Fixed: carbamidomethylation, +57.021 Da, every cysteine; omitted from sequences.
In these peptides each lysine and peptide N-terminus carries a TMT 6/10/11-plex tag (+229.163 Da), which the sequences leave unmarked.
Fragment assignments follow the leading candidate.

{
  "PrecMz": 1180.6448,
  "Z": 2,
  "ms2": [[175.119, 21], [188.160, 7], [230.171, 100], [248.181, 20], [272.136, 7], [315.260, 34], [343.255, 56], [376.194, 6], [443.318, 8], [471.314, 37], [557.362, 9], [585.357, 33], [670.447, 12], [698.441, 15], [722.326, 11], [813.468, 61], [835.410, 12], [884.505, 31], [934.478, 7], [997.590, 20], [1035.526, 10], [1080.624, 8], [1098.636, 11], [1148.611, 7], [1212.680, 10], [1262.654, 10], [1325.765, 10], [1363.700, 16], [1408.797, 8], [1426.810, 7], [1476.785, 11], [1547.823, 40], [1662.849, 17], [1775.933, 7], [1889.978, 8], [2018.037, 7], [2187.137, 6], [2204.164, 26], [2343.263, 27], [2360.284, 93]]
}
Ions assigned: 175.119 = y1 +R, 376.194 = y3 +SN, 722.326 = y6 +SMQ, 835.410 = y7 +L, 934.478 = y8 +V, 1035.526 = y9 +T, 1148.611 = y10 +L, 1262.654 = y11 +N, 1363.700 = y12 +T, 1476.785 = y13 +L, 1547.823 = y14 +A, 1662.849 = y15 +D, 1775.933 = y16 +L, 1889.978 = y17 +N, 2018.037 = y18 +Q, 343.255 = b1 +L, 471.314 = b2 +Q, 585.357 = b3 +N, 698.441 = b4 +L, 813.468 = b5 +D, 884.505 = b6 +A, 997.590 = b7 +L, 1098.636 = b8 +T, 1212.680 = b9 +N, 1325.765 = b10 +L, 1426.810 = b11 +T, 272.136 = y2-NH3, 1080.624 = b8-H2O, 1408.797 = b11-H2O, 315.260 = a1, 443.318 = a2, 557.362 = a3, 670.447 = a4, 2360.284 = prec, 230.171 = cleaved tag
ID: LQNLDALTNLTVLSMQSNR
Reliability: high
Calculated monoisotopic mass: 2359.2732 Da
Precursor mass error: +0.8 ppm
Share of listed intensity explained: 90%
Cleavages seen: 15 of 18
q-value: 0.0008
Source protein: Protein phosphatase 1 regulatory subunit 7 (PPP1R7, Q15435)
Species: Homo sapiens
Neutral mass: 2359.275 Da
Order not fixed by the main ion series: S14-Q16, S17-N18

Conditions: The material is from Homo sapiens. The proteins were cleaved with trypsin. Mass spectrometer used: Q Exactive HF-X. The software merged each recognised isotope cluster into one peak at charge 1.